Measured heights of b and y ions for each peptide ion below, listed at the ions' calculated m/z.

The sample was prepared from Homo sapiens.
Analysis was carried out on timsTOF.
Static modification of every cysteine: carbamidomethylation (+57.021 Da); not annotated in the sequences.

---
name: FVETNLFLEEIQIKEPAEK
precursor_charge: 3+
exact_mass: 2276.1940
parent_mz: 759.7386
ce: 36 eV
masses: [444.245, 477.234, 657.351, 701.383, 713.893, 787.427, 814.467, 900.991, 942.525, 951.515, 964.514, 1016.036, 1055.609]
heights: [73, 70, 100, 10, 81, 60, 34, 58, 75, 65, 22, 96, 10]
ion: ["y4", "b4", "y11 2+", "y6", "y12 2+", "y13 2+", "y7", "y15 2+", "y8", "y16 2+", "b8", "y17 2+", "y9"]

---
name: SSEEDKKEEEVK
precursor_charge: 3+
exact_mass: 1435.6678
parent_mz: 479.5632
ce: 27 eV
masses: [502.767, 504.266, 548.183, 567.288, 631.809, 633.309, 675.325, 761.404, 889.499, 1004.526]
heights: [49, 54, 31, 78, 100, 91, 69, 21, 35, 38]
ion: ["y8 2+", "y4", "b5", "y9 2+", "y10 2+", "y5", "y11 2+", "y6", "y7", "y8"]

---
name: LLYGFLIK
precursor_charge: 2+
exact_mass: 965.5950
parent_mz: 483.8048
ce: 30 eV
masses: [260.197, 520.349, 577.371, 594.329, 707.413, 740.434, 853.518]
heights: [36, 19, 47, 18, 31, 100, 34]
ion: ["y2", "y4", "y5", "b5", "b6", "y6", "y7"]

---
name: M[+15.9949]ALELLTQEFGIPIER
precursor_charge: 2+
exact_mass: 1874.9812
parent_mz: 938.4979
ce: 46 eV
masses: [219.080, 304.162, 332.164, 417.246, 461.206, 514.298, 574.291, 627.382, 684.404, 687.375, 788.422, 831.472, 916.481, 960.515, 1045.523, 1088.573, 1189.621, 1302.705, 1415.789]
heights: [19, 23, 27, 26, 21, 100, 32, 26, 27, 20, 3, 34, 6, 35, 7, 15, 20, 12, 12]
ion: ["b2", "y2", "b3", "y3", "b4", "y4", "b5", "y5", "y6", "b6", "b7", "y7", "b8", "y8", "b9", "y9", "y10", "y11", "y12"]

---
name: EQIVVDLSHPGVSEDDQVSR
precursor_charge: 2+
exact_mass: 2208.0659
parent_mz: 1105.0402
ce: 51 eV
masses: [262.151, 470.261, 489.278, 569.329, 604.305, 684.356, 935.406, 1021.531, 1118.584, 1188.549, 1325.608]
heights: [96, 49, 83, 83, 96, 79, 70, 66, 100, 36, 44]
ion: ["y2", "b4", "y4", "b5", "y5", "b6", "y8", "b9", "b10", "y11", "y12"]

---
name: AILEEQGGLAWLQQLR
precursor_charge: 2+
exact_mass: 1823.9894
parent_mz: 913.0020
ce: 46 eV
masses: [657.404, 798.399, 843.484, 914.521, 1141.648, 1269.706]
heights: [73, 13, 72, 72, 100, 84]
ion: ["y5", "b8", "y6", "y7", "y10", "y11"]

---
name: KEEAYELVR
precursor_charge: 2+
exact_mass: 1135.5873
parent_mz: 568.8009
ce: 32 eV
masses: [258.145, 274.187, 387.187, 387.271, 458.225, 516.314, 621.288, 679.377, 750.330, 750.414, 863.415, 879.457, 962.483, 1008.500]
heights: [13, 23, 19, 11, 7, 11, 10, 45, 2, 49, 8, 100, 13, 69]
ion: ["b2", "y2", "b3", "y3", "b4", "y4", "b5", "y5", "b6", "y6", "b7", "y7", "b8", "y8"]